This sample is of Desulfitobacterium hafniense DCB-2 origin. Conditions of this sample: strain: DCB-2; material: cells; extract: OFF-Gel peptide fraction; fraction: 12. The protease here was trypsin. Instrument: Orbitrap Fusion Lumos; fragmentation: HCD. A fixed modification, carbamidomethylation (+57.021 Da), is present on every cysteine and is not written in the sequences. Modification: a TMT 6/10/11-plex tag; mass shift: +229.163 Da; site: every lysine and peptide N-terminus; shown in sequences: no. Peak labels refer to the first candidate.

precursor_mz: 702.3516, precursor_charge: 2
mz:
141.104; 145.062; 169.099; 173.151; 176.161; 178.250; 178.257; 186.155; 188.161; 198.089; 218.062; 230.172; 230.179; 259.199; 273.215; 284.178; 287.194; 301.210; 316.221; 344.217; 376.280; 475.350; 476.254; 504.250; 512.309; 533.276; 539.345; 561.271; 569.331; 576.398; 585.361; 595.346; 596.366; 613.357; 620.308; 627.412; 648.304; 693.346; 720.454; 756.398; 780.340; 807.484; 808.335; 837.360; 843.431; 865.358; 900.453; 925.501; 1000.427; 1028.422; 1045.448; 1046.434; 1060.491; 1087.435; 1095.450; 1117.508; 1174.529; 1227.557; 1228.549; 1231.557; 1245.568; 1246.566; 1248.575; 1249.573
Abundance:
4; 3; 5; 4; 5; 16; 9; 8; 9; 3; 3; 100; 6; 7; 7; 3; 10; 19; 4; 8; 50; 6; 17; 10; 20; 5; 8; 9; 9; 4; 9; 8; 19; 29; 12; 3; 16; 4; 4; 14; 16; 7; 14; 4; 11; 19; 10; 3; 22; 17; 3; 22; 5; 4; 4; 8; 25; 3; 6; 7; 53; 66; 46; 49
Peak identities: 376.280 is y1 +K | 539.345 is y2 +Y | 596.366 is y3 +G | 756.398 is y4 +C | 843.431 is y5 +S | 900.453 is y6 +G | 1060.491 is y7 +C | 1117.508 is y8 +G | 287.194 is b1 +G | 344.217 is b2 +G | 504.250 is b3 +C | 561.271 is b4 +G | 648.304 is b5 +S | 808.335 is b6 +C | 865.358 is b7 +G | 1028.422 is b8 +Y | 259.199 is a1 | 316.221 is a2 | 476.254 is a3 | 533.276 is a4 | 620.308 is a5 | 780.340 is a6 | 837.360 is a7 | 1000.427 is a8 | 693.346 is precursor-H2O++ | 230.172 is cleaved tag
Putative peptide: GGCGSCGYK, near certain
Modified residues: only the fixed ones
Molecular formula: C52[13C]8H96N14[15N]2O18S2
Explained intensity: 46%
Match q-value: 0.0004
Protein match: Radical SAM domain protein (Dhaf_3350, B8G2L8)
Protein's organism: Desulfitobacterium hafniense